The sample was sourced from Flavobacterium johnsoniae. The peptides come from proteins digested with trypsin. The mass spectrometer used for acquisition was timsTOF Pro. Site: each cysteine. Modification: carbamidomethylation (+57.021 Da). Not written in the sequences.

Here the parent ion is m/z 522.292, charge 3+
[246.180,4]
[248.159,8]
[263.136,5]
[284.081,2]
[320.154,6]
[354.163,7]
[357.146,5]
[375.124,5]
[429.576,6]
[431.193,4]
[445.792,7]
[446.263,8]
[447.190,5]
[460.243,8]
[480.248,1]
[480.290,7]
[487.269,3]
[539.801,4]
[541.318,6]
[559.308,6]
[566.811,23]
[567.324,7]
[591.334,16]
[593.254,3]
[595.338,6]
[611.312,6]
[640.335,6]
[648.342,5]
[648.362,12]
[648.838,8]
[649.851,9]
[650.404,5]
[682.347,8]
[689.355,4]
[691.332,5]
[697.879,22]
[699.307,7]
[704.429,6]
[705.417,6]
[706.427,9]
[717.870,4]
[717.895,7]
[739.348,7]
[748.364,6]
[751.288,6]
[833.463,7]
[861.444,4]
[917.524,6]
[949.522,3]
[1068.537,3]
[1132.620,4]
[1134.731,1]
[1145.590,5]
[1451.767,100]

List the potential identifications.
IGVYNGKELLETTK, probability 99%

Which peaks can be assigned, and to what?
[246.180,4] ?
[248.159,8] y2
[263.136,5] int VY
[284.081,2] ?
[320.154,6] ?
[354.163,7] ?
[357.146,5] ?
[375.124,5] ?
[429.576,6] ?
[431.193,4] ?
[445.792,7] ?
[446.263,8] ?
[447.190,5] ?
[460.243,8] y4-18
[480.248,1] ?
[480.290,7] ?
[487.269,3] ?
[539.801,4] ?
[541.318,6] ?
[559.308,6] ?
[566.811,23] y10(2+)
[567.324,7] ?
[591.334,16] y5
[593.254,3] ?
[595.338,6] ?
[611.312,6] ?
[640.335,6] ?
[648.342,5] y11(2+)
[648.362,12] ?
[648.838,8] y11(2+)+i
[649.851,9] ?
[650.404,5] ?
[682.347,8] ?
[689.355,4] y12-17(2+)
[691.332,5] ?
[697.879,22] y12(2+)
[699.307,7] ?
[704.429,6] y6
[705.417,6] ?
[706.427,9] ?
[717.870,4] y13-17(2+)
[717.895,7] ?
[739.348,7] ?
[748.364,6] ?
[751.288,6] ?
[833.463,7] y7
[861.444,4] b8
[917.524,6] ?
[949.522,3] ?
[1068.537,3] ?
[1132.620,4] y10
[1134.731,1] ?
[1145.590,5] ?
[1451.767,100] y13